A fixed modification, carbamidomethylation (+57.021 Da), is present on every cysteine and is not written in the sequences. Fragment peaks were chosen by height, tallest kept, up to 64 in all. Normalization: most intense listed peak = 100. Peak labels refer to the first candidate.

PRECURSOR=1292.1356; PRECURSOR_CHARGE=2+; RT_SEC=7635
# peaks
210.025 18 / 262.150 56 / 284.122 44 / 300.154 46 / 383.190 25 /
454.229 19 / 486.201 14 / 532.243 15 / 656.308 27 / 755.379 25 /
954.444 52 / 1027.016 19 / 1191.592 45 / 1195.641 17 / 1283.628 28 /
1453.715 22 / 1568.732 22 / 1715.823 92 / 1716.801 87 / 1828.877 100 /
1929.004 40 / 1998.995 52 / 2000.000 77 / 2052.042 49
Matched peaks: 1828.877 = y15, 1715.823 = y14, 2000.000 = y17 iso1, 262.150 = y2, 1998.995 = y17, 954.444 = y8, 284.122 = internal-APD, 1283.628 = p-NH3 2+, 656.308 = b7, 383.190 = internal-PDAV, 755.379 = b8, 1453.715 = y12, 1568.732 = y13, 454.229 = internal-PDAVA, 1195.641 = y10, 486.201 = b5
Peptide: MAPDAVAVIFDEEKLTYAELDSR 0.90
Formula: C114H179N27O39S
Error: -0.3 ppm
Share of listed intensity explained: 68%
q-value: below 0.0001
Protein: Probable non-ribosomal peptide synthetase (PA2402, Q9I179)
Location: 4549-4571
Species: Pseudomonas aeruginosa
Observed mass: 2582.257 Da
Order not fixed by the main ion series: M1-A5, K14-L15, T16-D21, S22-R23

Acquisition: This one is from Pseudomonas aeruginosa PAO1. The sample: strain: PAO1; material: cell lysate; medium: iron-starvation medium. Digestion protease: trypsin. Instrument used: Q Exactive.